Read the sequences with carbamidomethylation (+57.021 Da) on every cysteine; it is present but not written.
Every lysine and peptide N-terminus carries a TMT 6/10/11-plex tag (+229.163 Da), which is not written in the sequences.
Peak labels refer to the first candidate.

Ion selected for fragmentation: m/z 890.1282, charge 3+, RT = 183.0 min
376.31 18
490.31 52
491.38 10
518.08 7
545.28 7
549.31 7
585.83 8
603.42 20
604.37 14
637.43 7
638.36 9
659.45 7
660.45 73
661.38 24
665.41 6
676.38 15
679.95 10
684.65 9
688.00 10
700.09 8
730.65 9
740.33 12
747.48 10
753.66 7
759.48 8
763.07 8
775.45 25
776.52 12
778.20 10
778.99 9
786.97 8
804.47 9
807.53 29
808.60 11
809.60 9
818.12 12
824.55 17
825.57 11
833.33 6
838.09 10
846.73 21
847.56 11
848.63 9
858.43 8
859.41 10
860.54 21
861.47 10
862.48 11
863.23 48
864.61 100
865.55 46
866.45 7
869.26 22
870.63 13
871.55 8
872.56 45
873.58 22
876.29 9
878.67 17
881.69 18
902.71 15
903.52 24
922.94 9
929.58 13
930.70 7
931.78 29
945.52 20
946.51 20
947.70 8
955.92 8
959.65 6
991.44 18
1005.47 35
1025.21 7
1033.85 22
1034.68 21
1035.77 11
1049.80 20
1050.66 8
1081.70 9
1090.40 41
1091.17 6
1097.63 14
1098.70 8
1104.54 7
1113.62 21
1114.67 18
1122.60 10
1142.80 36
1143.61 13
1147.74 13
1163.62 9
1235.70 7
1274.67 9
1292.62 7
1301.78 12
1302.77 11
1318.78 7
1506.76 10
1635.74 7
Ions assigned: 376.31 [y1 +K] | 490.31 [y2 +N] | 603.42 [y3 +I] | 660.45 [y4 +G] | 807.53 [y5 +F] | 864.61 [y6 +G] | 1034.68 [y8 +GI] | 518.08 [y8++] | 1163.62 [y9 +E] | 676.38 [y11++ +GM] | 862.48 [y15++] | 775.45 [b6] | 945.52 [b8 +IG] | 1113.62 [b10 +PA] | 585.83 [b11++ +G] | 659.45 [b12++ +M[Oxidation]] | 688.00 [b13++ +G] | 753.66 [b14++ +M] | 818.12 [b15++ +E] | 846.73 [b16++ +G] | 931.78 [b18++ +IG] | 1005.47 [b19++ +F] | 1033.85 [b20++ +G] | 1090.40 [b21++ +I] | 959.65 [y7-H2O] | 860.54 [a7] | 491.38 [y2 M+1] | 776.52 [b6 M+1] | 808.60 [y5 M+1] | 865.55 [y6 M+1] | 1035.77 [y8 M+1] | 1114.67 [b10 M+1]
Top hit: GIGM[Oxidation]GNIGPAGM[Oxidation]GMEGIGFGINK - 55% or GIGM[Oxidation]GNIGPAGMGM[Oxidation]EGIGFGINK - 45%
Species: Homo sapiens

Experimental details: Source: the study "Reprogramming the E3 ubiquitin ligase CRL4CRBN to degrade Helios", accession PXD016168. The sample was prepared from Homo sapiens. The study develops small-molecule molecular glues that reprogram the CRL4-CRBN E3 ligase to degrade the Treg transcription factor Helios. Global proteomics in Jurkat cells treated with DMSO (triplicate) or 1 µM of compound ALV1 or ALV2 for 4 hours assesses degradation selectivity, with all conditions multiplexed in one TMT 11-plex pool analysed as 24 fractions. The peptides come from proteins digested with trypsin. Acquired on Orbitrap Fusion Lumos with CID. Fragment masses are of low resolution, good to about 0.5 m/z.